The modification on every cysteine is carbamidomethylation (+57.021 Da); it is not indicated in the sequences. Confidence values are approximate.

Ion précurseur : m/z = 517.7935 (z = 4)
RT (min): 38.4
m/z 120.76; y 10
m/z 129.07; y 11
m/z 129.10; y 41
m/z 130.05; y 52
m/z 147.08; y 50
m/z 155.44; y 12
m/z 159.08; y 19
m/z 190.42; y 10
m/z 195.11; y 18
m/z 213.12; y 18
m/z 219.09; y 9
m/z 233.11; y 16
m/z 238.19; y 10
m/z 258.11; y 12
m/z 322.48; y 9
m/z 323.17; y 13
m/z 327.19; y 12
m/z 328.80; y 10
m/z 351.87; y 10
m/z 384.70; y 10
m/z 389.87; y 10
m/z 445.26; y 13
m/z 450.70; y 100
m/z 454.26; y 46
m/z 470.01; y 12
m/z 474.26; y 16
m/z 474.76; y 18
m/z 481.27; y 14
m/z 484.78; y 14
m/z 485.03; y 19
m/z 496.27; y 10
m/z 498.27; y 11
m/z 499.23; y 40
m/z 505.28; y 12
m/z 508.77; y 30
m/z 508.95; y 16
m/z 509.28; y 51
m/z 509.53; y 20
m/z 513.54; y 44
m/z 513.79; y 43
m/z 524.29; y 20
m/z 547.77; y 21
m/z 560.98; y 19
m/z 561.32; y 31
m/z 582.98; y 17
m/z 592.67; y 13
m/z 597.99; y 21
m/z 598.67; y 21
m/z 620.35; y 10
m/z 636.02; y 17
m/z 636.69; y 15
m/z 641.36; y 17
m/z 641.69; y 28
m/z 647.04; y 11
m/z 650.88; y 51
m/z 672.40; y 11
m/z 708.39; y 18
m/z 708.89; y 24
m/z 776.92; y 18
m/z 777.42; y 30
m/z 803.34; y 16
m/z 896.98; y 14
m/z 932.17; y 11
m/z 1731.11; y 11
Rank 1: DAKRLIGRKFDDHKIQQ (confidence 0.90)
Mods: none; Calculated monoisotopic mass: 2067.1338 Da; Intensity explained: 35%; Neutral mass: 2067.145 Da; Order not fixed by the main ion series: D1-D11
Labelled peaks: 147.08 (y1), 327.19 (y5++), 384.70 (y6++), 650.88 (b11++), 708.39 (b12++), 776.92 (b13++), 560.98 (b14+++), 598.67 (b15+++), 641.36 (b16+++), 129.07 (y1-H2O), 130.05 (y1-NH3), 258.11 (y2-NH3), 159.08 (a2), 513.54 (prec-NH3++++), 513.79 (prec-NH3++++ M+1), 561.32 (b14+++ M+1), 641.69 (b16+++ M+1), 708.89 (b12++ M+1)

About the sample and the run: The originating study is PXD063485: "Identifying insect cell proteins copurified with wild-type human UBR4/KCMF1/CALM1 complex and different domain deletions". The analysed material came from Trichoplusia ni. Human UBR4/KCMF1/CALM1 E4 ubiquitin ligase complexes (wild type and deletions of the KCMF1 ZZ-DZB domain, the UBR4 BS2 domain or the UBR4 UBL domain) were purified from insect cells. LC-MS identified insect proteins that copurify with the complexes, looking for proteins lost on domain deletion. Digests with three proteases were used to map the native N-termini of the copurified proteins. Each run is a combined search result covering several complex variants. Conditions of this sample: strain: High Five cells; material: purified recombinant human UBR4/KCMF1/CALM1 complex with copurified insect proteins; extract: HisTrap affinity and size-exclusion purification. The protease here was Asp-N. Acquired on Orbitrap Exploris 480 with HCD.